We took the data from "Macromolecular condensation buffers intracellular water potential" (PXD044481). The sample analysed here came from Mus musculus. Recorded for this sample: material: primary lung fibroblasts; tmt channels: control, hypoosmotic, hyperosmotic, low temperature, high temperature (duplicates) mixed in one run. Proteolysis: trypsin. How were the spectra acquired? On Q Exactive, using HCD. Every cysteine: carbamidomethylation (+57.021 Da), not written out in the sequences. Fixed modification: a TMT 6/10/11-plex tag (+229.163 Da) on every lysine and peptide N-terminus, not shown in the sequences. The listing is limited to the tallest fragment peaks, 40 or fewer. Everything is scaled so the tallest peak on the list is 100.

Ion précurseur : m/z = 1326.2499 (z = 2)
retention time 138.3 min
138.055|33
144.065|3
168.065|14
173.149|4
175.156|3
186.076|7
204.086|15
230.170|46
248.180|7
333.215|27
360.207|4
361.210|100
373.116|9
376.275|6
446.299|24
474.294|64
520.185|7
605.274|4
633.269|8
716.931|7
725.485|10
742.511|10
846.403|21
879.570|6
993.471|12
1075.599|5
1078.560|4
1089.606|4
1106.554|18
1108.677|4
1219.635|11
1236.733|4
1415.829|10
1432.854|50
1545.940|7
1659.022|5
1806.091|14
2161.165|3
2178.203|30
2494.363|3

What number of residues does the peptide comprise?
18 amino acid residues.

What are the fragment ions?
361.210 -> b1; 474.294 -> b2; 1432.854 -> y10; 230.170 -> cleaved tag; 2178.203 -> y16; 333.215 -> a1; 446.299 -> a2; 846.403 -> b5; 1106.554 -> b7; 1806.091 -> y13; 993.471 -> b6; 1219.635 -> b8; 1415.829 -> y10-NH3; 742.511 -> y4; 725.485 -> y4-NH3; 373.116 -> internal PCD; 633.269 -> internal PCDFL; 716.931 -> y10++; 1545.940 -> y11; 520.185 -> internal PCDF; 376.275 -> y1; 879.570 -> y5; 1659.022 -> y12; 1089.606 -> y16++; 1108.677 -> y7; 1078.560 -> a7; 1236.733 -> y8; 2161.165 -> y16-NH3

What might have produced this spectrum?
MIPCDFLIPVQTQHPIRK
Chance of being right: 99%
Next best: none close

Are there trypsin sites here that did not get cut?
1, namely after R17.

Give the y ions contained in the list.
y1, y4, y5, y7, y8, y10, y11, y12, y13 and y16.